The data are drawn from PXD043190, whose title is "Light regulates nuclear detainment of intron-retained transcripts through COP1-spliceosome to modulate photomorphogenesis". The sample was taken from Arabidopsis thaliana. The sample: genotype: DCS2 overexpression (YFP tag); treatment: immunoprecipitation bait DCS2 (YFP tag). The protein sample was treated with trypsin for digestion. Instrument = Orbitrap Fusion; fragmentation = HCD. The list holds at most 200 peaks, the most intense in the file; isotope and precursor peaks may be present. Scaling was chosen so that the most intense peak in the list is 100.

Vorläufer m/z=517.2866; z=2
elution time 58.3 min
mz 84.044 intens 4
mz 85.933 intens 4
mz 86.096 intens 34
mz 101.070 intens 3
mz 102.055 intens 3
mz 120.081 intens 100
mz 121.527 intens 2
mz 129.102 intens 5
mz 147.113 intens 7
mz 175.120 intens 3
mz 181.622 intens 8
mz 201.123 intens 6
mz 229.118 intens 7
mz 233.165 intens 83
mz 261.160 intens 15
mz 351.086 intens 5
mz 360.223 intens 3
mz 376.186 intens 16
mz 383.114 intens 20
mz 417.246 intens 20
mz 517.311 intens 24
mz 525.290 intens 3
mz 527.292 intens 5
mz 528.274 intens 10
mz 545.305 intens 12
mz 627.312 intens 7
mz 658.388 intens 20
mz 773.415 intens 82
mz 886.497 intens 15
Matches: {"FLDLQGNVK": "confident"}
Elemental formula: C47H76N12O14
Theoretical neutral mass: 1032.5604 Da
Matched intensity: 84%
Cleavages seen: 7 of 8
Neutral mass: 1032.559 Da
Fragment annotation:
84.04  Q-NH3 immonium
86.10  L/I immonium
101.07  Q immonium
120.08  F immonium
129.10  y1-H2O
147.11  y1
201.12  int. LD-CO
229.12  int. LD
233.17  a2
261.16  b2
360.22  y3
376.19  b3
417.25  y4
528.27  y5-NH3
545.31  y5
658.39  y6
773.42  y7
886.50  y8